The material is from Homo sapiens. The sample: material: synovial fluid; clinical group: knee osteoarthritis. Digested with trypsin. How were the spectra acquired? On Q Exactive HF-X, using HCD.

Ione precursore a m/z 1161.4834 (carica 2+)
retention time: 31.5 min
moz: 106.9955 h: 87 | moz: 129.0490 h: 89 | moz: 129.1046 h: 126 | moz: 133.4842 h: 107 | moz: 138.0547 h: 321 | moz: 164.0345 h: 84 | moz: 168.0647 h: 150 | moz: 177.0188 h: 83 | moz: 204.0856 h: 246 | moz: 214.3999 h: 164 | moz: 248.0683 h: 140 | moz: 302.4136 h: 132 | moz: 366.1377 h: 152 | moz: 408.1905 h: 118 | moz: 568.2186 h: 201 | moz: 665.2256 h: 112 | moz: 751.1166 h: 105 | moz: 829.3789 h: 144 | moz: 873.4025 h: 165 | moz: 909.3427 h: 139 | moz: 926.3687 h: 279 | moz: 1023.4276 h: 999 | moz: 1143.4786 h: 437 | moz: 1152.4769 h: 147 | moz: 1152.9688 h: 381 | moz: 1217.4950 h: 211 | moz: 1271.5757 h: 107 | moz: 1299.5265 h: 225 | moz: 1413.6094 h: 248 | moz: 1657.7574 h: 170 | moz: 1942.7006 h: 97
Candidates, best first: {"SC(+57.02)ESNSPFPVH(+57.02)PGTAEC(+57.02)C(+57.02)TK": "toss-up, 40%"}
Measured neutral mass: 2320.952 Da
Interpreted peaks: b2 at 248.0683, y3 at 408.1905, y4 at 568.2186, b6 at 665.2256, y14^2 at 829.3789, b8 at 909.3427, y8 at 926.3687, y9 at 1023.4276, prec-H2O^2 at 1152.4769, prec-NH3^2 at 1152.9688, y10 at 1217.4950, b11 at 1299.5265, y12 at 1413.6094, y14 at 1657.7574